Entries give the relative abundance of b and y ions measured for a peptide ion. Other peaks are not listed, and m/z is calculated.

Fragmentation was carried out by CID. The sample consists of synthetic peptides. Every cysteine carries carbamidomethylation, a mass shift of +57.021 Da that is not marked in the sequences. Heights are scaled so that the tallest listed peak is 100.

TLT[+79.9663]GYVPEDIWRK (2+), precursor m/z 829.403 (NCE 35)
453.174 33 b4+
472.253 44 y7++
602.377 11 y4+
603.319 11 y9++
631.830 33 y10++
715.306 22 b6+
717.404 11 y5+
943.500 100 y7+
1042.568 33 y8+
1262.653 11 y10+

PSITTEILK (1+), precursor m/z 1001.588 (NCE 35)
298.176 5 b3+
373.281 8 y3+
399.224 21 b4+
500.271 5 b5+
502.324 13 y4+
603.371 20 y5+
629.314 76 b6+
704.419 28 y6+
742.398 100 b7+
817.503 16 y7+
855.482 51 b8+
904.535 7 y8+

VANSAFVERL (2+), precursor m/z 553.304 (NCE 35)
171.113 5 b2+
285.156 9 b3+
288.203 9 y2+
332.195 1 y5++
367.713 3 y6++
372.188 10 b4+
417.246 27 y3+
443.225 36 b5+
468.251 20 y8++
487.756 62 b9++
503.769 5 y9++
516.314 62 y4+
590.293 11 b6+
663.382 100 y5+
689.362 6 b7+
734.420 24 y6+
818.404 3 b8+
821.452 15 y7+
935.495 25 y8+
974.505 5 b9+
1006.532 3 y9+

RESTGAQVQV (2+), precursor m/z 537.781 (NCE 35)
246.145 30 y2+
286.151 3 b2+
301.648 2 b6++
345.213 16 y3+
365.678 13 b7++
373.183 5 b3+
415.212 95 b8++
473.272 12 y4+
474.231 8 b4+
479.241 98 b9++
531.252 2 b5+
601.330 3 y6+
602.289 23 b6+
702.378 4 y7+
730.348 68 b7+
789.410 2 y8+
829.416 100 b8+
957.475 4 b9+

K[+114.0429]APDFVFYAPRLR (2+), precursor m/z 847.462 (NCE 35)
288.203 1 y2+
314.182 7 b2+
388.232 1 y6++
461.767 3 y7++
511.301 2 y8++
526.262 7 b4+
541.357 8 y4+
584.835 100 y9++
612.394 6 y5+
673.330 2 b5+
690.875 22 y11++
726.393 4 y12++
760.406 1 b12++
772.399 4 b6+
775.457 5 y6+
919.467 2 b7+
922.526 7 y7+
1021.594 3 y8+
1082.531 2 b8+
1153.568 3 b9+
1168.663 20 y9+
1380.742 5 y11+
1406.722 1 b11+
1519.806 4 b12+